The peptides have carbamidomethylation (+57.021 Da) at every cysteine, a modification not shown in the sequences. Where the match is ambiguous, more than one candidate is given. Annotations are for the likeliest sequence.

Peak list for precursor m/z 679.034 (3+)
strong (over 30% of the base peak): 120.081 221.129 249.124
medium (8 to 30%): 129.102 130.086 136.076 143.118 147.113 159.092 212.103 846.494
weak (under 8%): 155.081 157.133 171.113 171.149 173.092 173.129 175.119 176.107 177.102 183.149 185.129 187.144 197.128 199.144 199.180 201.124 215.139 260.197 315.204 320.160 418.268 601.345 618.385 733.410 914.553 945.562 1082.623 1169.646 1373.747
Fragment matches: no ion series assigned
Potential peptides: no confident match
Precursor neutral mass: 2034.080 Da

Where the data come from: Peptides were generated by digestion with trypsin. The peptide ions were fragmented by HCD; the mass spectrometer was Q Exactive HF.